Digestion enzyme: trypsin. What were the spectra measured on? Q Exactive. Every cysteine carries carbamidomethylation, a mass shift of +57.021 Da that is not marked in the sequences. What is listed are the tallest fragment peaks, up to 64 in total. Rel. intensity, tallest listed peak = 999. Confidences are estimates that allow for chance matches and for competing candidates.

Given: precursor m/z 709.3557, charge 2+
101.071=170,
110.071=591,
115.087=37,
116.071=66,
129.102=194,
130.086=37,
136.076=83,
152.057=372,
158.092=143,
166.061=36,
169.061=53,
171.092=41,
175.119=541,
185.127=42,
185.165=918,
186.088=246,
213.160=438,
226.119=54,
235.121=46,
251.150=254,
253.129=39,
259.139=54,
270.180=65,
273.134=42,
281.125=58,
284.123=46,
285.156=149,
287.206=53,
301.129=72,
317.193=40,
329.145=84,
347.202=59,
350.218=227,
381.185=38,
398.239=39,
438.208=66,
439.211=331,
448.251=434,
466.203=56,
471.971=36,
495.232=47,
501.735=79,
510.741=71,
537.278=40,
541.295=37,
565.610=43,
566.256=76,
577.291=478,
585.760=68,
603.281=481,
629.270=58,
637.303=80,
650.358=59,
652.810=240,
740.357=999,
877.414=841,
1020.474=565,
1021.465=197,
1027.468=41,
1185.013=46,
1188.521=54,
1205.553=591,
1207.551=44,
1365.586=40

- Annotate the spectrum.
  - 740.357: y(6)
- 185.165: a(2)
- 877.414: y(7)
- 110.071: Imm-H
- 1205.553: y(10)
- 1020.474: y(8)
- 175.119: y(1)
- 603.281: y(10) 2+
- 577.291: y(5)
- 213.160: b(2)
- 448.251: y(4)
- 439.211: y(7) 2+
- 186.088: int. GQ
- 652.810: y(11) 2+
- 101.071: Imm-Q
- 285.156: int. VGQ
- 158.092: y(1)-NH3
- 329.145: int. GQE(+14.02)
- 136.076: Imm-Y
- 501.735: y(8)-H2O 2+
- 566.256: y(9)-NH3 2+
- 301.129: int. HY
- 510.741: y(8) 2+
- 270.180: b(3)
- 347.202: y(3)
- 281.125: int. E(+14.02)H
- 466.203: int. GQE(+14.02)H
- 1188.521: y(10)-NH3
- 259.139: y(2)-NH3
- 273.134: int. HY-CO
- 253.129: int. E(+14.02)H-CO
- 398.239: b(4)
- 541.295: b(5)

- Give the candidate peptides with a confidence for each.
  IVGQE(+14.02)HYETATR
Estimated confidence: 90%
Next best: none close

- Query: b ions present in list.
  b2, b3, b4 and b5.

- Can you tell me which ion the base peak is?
  Ion: y(6). m/z: 740.357. Corresponds to the last 6 residues (YETATR), charge 1+.